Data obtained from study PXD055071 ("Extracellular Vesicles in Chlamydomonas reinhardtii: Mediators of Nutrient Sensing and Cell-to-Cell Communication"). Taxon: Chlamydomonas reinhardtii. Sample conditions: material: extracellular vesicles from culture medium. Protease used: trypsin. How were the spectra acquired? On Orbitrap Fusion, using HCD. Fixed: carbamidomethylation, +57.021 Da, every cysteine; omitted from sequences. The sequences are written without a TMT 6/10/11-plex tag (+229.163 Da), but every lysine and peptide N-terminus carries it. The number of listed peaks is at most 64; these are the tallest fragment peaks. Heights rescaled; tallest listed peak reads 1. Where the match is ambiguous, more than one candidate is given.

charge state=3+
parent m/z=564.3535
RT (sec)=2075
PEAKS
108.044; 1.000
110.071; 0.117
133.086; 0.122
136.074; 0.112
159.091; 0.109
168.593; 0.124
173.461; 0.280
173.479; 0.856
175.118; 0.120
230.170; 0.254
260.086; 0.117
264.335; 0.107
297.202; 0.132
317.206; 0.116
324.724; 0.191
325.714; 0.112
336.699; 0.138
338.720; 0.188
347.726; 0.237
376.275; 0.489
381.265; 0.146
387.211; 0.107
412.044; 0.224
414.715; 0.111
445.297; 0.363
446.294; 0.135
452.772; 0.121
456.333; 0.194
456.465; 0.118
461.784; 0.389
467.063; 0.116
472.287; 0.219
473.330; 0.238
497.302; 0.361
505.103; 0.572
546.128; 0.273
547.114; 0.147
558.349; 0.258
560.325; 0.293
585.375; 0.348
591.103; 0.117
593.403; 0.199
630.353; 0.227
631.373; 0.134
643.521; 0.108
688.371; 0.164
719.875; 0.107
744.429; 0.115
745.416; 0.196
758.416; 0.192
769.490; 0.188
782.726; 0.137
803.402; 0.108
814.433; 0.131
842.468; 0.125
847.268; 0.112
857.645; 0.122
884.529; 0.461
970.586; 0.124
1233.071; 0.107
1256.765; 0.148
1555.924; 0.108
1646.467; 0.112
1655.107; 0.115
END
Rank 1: ILHTIN(+0.98)ALLVPTR
Confidence: 0.99
Modifications: deamidation on N6; Chemical formula: C75[13C]4H136N19[15N]O20; Monoisotopic mass: 1690.0344 Da; Backbone bonds with an ion: 9 of 12; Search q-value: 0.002; Taxon: Chlamydomonas reinhardtii; Precursor neutral mass: 1690.039 Da
Fragment assignments:
mz,ion
175.118,y1+
472.287,y4+
585.375,y5+
769.490,y7+
884.529,y8+
456.333,b2+
593.403,b3+
297.202,b3++
347.726,b4++
461.784,b6++
497.302,b7++
338.720,b4-H2O++
452.772,b6-H2O++
558.349,parent-H2O+++
110.071,immonium H
230.170,whole tag